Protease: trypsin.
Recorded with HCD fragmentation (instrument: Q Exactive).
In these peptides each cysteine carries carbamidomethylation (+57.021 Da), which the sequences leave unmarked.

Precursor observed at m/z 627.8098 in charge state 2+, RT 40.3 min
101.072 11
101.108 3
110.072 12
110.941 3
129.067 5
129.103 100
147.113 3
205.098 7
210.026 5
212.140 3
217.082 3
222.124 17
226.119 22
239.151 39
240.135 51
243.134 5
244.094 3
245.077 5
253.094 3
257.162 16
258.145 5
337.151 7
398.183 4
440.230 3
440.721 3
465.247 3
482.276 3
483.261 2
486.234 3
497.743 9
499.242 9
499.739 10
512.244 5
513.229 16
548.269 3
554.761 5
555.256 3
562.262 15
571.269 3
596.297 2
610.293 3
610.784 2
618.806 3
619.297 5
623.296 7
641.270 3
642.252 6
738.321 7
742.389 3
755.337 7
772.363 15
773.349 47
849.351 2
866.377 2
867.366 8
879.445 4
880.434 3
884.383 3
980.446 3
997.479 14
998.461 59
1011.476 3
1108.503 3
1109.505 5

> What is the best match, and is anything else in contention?
KQPQPYHN(deam)EL 0.90

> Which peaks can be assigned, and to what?
mz,ion
998.461,y(8)
240.135,b(2)-NH3
773.349,y(6)
239.151,b(2)-H2O
226.119,internal QP
257.162,b(2)
513.229,y(4)
562.262,b(9) 2+
110.072,imm H
101.072,imm Q
499.739,y(8) 2+
497.743,b(8) 2+
738.321,internal PQPYHN(deam)
623.296,internal PQPYH
755.337,y(6)-H2O
642.252,internal PYHN(deam)E
619.297,parent-NH3 2+
1109.505,y(9)-NH3
245.077,internal N(deam)E
554.761,y(9)-H2O 2+
243.134,y(2)-H2O
398.183,internal PYH
879.445,b(7)
482.276,b(4)
618.806,parent-H2O 2+
884.383,y(7)-NH3
980.446,y(8)-H2O
1108.503,y(9)-H2O
253.094,internal HN(deam)
217.082,internal N(deam)E-CO
555.256,y(9)-NH3 2+
742.389,b(6)
465.247,b(4)-NH3
486.234,internal PQPY
101.108,a(1)
440.230,b(7) 2+

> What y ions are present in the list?
y4, y6 and y8.

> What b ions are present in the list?
b2, b4, b6, b7, b8 and b9.